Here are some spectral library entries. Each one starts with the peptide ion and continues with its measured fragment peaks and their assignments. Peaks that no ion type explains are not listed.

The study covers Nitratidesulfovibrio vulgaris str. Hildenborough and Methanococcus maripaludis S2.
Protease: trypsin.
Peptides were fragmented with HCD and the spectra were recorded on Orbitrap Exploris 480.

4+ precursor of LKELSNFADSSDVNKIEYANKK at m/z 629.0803
120.081 : 0.60 "immonium F"
129.103 : 0.44 "y1-H2O"
147.113 : 0.13 "y1"
225.160 : 0.10 "b2-NH3"
242.187 : 0.08 "b2"
243.144 : 0.08 "int(NK)"
275.208 : 0.06 "y2"
371.231 : 0.06 "b3"
405.126 : 0.05 "int(DSSD)"
416.733 : 0.05 "b7++"
460.289 : 0.09 "y4"
484.316 : 0.07 "b4"
554.314 : 0.06 "y9++"
603.848 : 0.10 "y10++"
623.353 : 0.12 "y5"
661.363 : 0.18 "y11++"
668.362 : 0.10 "b6-NH3"
685.391 : 0.28 "b6"
704.875 : 0.29 "y12++"
739.888 : 0.06 "y13-NH3++"
748.392 : 0.52 "y13++"
752.394 : 0.15 "y6"
796.906 : 0.12 "y14-H2O++"
797.391 : 0.21 "y14-NH3++"
805.906 : 1.00 "y14++"
815.437 : 0.07 "b7-NH3"
832.450 : 0.29 "b7"
832.921 : 0.06 "y15-NH3++"
841.423 : 0.51 "y15++"
865.479 : 0.12 "y7"
914.964 : 0.08 "y16++"
993.577 : 0.06 "y8"
1107.619 : 0.09 "y9"
P(correct): 99%

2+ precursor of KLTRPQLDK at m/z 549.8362
101.108 : 0.06 "a1"
129.102 : 1.00 "y1-H2O"
130.087 : 0.19 "y1-NH3"
147.113 : 0.42 "y1"
262.141 : 0.18 "y2"
375.226 : 0.05 "y3"
468.269 : 0.04 "b8-NH3++"
476.785 : 0.29 "b8++"
485.795 : 0.20 "y8++"
499.339 : 0.09 "b4"
541.333 : 0.60 "precursor-NH3++"
600.343 : 0.08 "y5"
809.543 : 0.11 "a7"
837.537 : 0.15 "b7"
839.473 : 0.08 "y7-H2O"
857.488 : 0.40 "y7"
935.546 : 0.09 "b8-NH3"
952.565 : 0.38 "b8"
970.576 : 0.42 "y8"
P(correct): 99%